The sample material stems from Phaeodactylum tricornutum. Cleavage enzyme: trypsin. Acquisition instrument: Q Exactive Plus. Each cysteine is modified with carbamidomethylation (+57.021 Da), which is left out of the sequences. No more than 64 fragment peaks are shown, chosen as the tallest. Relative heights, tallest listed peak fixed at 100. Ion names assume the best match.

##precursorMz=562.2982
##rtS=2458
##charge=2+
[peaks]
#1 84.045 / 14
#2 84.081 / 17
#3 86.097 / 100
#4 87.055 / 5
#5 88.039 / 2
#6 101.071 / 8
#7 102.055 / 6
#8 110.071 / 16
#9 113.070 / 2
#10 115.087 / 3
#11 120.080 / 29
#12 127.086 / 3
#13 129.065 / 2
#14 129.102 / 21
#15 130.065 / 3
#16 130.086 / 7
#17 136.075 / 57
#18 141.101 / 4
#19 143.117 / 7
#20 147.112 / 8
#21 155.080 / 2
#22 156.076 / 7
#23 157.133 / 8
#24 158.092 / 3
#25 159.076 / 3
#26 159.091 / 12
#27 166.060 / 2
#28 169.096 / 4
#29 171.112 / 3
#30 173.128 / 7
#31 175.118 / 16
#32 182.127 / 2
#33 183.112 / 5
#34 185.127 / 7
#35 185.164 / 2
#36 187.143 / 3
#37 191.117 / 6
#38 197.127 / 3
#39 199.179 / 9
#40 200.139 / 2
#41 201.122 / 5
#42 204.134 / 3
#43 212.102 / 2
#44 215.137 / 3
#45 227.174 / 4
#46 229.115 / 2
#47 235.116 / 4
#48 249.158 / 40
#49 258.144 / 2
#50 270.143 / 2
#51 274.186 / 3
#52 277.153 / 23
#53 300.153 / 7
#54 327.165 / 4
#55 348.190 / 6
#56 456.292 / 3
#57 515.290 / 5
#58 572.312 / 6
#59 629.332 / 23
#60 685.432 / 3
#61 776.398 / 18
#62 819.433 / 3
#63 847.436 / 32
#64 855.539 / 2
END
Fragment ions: y1 +R = 175.118 | y2 +V = 274.186 | y5 +PGS = 515.290 | y6 +G = 572.312 | y7 +G = 629.332 | y8 +F = 776.398 | y9 +A = 847.436 | b2 +YL = 277.153 | b3 +A = 348.190 | y1-NH3 = 158.092 | a2 = 249.158 | int(GP-CO) = 127.086 | int(GP) = 155.080 | int(LA-CO) = 157.133 | int(LA) = 185.127 | int(GGP) = 212.102 | L/I immonium = 86.097 | F immonium = 120.080 | Y immonium = 136.075
Ranking: {"YLAFGGPGSVR": 0.99}
Monoisotopic mass: 1122.5822 Da | Precursor mass error: -0.3 ppm | Protein's organism: Phaeodactylum tricornutum | Neutral mass: 1122.582 Da